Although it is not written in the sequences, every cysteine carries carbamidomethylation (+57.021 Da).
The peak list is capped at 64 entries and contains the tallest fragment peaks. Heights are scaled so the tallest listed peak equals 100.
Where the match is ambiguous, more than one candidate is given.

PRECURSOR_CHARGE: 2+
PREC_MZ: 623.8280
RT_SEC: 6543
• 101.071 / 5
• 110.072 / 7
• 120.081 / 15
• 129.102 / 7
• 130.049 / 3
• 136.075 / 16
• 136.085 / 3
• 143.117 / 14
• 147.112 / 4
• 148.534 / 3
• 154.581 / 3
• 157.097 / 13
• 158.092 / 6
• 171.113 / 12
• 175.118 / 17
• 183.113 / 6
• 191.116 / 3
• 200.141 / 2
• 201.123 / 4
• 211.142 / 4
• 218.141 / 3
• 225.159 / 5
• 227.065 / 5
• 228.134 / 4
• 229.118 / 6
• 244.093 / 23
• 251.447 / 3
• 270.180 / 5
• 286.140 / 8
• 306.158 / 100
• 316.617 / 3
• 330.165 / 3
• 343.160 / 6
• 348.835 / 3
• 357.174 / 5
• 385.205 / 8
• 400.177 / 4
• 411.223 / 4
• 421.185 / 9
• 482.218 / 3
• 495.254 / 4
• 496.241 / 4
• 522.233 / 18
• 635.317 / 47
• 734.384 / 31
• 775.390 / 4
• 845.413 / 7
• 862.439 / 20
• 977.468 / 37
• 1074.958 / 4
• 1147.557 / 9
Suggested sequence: VGIDQVLTDMR - 99%
Formula: C52H91N15O18S; Monoisotopic mass: 1245.6387 Da; Mass error: +2.2 ppm; Matched intensity: 78%; Backbone bonds with an ion: 9 of 10; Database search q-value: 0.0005; Observed mass: 1245.641 Da; Order not fixed by the main ion series: V1-G2
Explained peaks:
ion	m/z
imm Q	101.071
a2	129.102
internal GI-CO	143.117
b2	157.097
y1-NH3	158.092
internal GI	171.113
y1	175.118
internal ID-CO	201.123
internal QV	228.134
internal ID	229.118
internal DQ	244.093
b3	270.180
internal GID	286.140
y2	306.158
internal LTD	330.165
internal DQV	343.160
internal IDQ	357.174
b4	385.205
y3	421.185
b5-H2O	495.254
b5-NH3	496.241
y4	522.233
y5	635.317
y6	734.384
y7-NH3	845.413
y7	862.439
y8	977.468

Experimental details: The digestion used trypsin. Data were collected with HCD fragmentation on Q Exactive.